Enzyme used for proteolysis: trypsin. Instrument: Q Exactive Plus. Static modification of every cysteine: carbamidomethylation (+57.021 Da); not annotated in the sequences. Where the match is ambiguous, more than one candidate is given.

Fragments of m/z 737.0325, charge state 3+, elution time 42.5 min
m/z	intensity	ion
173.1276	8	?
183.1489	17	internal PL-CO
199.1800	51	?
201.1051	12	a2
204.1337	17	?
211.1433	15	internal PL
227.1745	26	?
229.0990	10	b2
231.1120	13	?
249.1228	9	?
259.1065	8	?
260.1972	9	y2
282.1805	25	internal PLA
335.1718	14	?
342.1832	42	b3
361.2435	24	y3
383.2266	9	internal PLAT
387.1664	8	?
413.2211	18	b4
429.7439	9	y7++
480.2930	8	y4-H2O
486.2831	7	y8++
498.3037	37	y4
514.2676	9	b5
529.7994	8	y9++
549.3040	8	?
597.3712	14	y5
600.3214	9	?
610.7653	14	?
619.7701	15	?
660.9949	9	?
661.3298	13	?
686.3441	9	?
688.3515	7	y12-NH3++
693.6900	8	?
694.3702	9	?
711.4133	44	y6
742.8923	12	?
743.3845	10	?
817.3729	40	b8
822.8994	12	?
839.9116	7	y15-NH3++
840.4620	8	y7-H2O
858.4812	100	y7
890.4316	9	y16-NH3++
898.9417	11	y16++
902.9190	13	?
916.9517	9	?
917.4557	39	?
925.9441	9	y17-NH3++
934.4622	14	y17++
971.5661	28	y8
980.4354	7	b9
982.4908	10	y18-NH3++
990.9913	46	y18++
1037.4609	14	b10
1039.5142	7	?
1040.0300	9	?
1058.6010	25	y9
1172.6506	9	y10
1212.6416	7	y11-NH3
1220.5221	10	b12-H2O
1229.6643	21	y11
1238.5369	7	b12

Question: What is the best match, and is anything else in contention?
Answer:
1) MPLATSTDYGNSLFNVHTLK, 0.85

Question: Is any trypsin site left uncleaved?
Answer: Count: 0.